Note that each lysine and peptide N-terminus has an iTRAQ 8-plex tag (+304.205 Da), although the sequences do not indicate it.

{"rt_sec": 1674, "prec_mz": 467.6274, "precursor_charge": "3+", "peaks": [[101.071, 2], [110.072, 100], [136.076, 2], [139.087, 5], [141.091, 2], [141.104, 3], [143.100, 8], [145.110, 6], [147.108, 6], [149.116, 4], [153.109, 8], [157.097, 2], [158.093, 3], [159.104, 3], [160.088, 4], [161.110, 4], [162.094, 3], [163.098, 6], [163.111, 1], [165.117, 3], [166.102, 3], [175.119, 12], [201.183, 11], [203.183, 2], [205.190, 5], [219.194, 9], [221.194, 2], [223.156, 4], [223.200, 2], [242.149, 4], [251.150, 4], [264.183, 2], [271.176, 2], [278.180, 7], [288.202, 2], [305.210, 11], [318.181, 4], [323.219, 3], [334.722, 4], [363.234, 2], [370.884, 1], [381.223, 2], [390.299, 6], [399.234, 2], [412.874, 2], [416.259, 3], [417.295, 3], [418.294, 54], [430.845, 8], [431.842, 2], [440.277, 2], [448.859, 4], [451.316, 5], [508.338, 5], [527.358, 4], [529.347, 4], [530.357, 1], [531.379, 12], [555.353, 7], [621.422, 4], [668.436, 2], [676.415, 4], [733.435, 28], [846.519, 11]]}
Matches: {"LHLGFIQIR": 0.99}
Mods: only the fixed ones | Formula: C59[13C]7H109N18[15N]O14 | Calculated monoisotopic mass: 1399.8607 Da | Error: -0.2 ppm | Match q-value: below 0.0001
Peaks accounted for: y1 +R (175.12), y2 +I (288.20), y3 +Q (416.26), y4 +I (529.35), y5 +F (676.42), y6 +G (733.44), y7 +L (846.52), b1 +L (418.29), b2 +H (555.35), b2++ (278.18), b3 +L (668.44), b3++ (334.72), b4++ +G (363.23), y1-NH3 (158.09), y2-NH3 (271.18), y3-NH3 (399.23), a1 (390.30), a2 (527.36), int HL-CO (223.16), int IQ (242.15), int HL (251.15), int LGF (318.18), imm. Q (101.07), imm. H (110.07), whole tag (305.21)

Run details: This sample is of Acanthochromis polyacanthus origin. Sample conditions: material: whole brain; time: juvenile, 5 weeks old; extract: protein, tryptic peptides, SCX fractionated; mixed channels: control and elevated CO2 (short-term, long-term, inter-generational) for sensitive and tolerant parental phenotypes. Enzyme: trypsin. Data acquired on Q Exactive HF.